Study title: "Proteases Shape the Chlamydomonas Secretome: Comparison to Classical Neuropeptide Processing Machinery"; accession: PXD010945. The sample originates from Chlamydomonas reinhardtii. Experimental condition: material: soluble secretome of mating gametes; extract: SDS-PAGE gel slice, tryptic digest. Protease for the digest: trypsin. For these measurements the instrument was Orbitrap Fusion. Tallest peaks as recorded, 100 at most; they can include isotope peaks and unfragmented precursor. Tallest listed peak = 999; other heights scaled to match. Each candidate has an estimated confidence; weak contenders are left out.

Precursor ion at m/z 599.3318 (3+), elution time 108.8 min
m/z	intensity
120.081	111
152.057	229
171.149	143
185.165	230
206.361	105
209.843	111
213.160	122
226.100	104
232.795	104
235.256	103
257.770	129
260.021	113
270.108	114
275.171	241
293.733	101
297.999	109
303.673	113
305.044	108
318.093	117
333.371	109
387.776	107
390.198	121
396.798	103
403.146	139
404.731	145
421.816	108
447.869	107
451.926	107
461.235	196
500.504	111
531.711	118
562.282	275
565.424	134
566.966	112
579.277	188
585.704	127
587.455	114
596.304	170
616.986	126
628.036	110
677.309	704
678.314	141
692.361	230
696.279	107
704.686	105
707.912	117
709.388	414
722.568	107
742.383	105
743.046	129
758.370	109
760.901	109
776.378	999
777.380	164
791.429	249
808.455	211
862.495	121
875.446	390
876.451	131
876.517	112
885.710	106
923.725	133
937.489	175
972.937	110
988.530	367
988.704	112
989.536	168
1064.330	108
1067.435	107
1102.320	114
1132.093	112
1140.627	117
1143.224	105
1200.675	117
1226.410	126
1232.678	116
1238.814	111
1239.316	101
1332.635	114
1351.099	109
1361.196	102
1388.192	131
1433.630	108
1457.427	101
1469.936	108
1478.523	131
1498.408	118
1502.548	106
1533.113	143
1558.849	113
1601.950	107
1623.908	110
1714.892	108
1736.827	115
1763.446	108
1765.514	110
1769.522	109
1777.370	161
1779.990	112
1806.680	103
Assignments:
y2 +QK	275.171
y3 +D	390.198
y4 +A	461.235
y5 +T	562.282
y6 +D	677.309
y7 +V	776.378
y8 +V	875.446
y9 +L	988.530
y11 +LV	1200.675
b6	596.304
b7 +L	709.388
b8 +V	808.455
y7-H2O	758.370
b6-NH3	579.277
b7-NH3	692.361
b8-NH3	791.429
internal-DGP	270.108
internal-DTAD	403.146
y6 iso1	678.314
y7 iso1	777.380
y8 iso1	876.451
y9 iso1	989.536
Call: INDGPVLVLVVDTADQK
Confidence: 99%
PTMs: none | Formula: C79H134N20O27 | Precursor error: +0.5 ppm | Intensity explained: 39% | Bonds covered: 10 of 16 | Precursor neutral mass: 1794.974 Da | Order not fixed by the main ion series: I1-V6, Q16-K17